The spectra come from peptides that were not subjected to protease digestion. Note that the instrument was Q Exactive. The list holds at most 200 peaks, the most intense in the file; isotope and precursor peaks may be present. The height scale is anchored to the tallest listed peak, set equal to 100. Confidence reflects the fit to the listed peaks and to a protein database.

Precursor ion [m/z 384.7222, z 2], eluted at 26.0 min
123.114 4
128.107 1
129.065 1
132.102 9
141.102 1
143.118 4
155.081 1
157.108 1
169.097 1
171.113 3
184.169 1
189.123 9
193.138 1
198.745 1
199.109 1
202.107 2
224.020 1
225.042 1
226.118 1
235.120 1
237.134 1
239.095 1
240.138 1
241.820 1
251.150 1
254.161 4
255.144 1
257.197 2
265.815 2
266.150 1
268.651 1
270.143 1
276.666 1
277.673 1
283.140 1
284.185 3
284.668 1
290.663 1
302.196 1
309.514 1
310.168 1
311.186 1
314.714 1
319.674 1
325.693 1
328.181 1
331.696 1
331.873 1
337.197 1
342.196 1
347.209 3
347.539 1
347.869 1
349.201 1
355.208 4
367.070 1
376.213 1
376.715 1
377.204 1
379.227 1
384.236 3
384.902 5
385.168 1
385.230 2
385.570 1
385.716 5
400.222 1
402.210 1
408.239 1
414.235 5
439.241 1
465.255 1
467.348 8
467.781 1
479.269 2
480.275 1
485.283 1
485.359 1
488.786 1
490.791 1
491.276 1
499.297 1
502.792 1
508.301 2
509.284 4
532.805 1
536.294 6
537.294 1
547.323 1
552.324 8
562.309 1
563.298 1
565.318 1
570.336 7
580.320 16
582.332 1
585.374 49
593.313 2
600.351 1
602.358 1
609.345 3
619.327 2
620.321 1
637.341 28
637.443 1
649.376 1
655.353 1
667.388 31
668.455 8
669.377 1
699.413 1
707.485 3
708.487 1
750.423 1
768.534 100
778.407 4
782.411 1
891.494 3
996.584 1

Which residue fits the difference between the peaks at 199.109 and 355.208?
Gap: 156.099 | Match: arginine (R) | Residue mass: 156.101

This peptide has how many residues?
Its length is 8 residues.

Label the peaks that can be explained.
132.102,y1
189.123,y2
414.235,y5
570.336,y6
667.388,y7
199.109,b2
355.208,b3
509.284,b5
255.144,b5++
580.320,b6
290.663,b6++
637.341,b7
337.197,b3-H2O
491.276,b5-H2O
562.309,b6-H2O
563.298,b6-NH3
619.327,b7-H2O
620.321,b7-NH3
310.168,b7-H2O++
171.113,a2
552.324,a6
609.345,a7
226.118,int PGA
283.140,int PGAG
408.239,int PRPG
479.269,int PRPGA
536.294,int PRPGAG
480.275,int PRPGA isotope
537.294,int PRPGAG isotope

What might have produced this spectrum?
{"TPRPGAGL": "99%"}

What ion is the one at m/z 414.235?
mz=414.235; ion=y5; description=the last 5 residues (PGAGL), charge 1+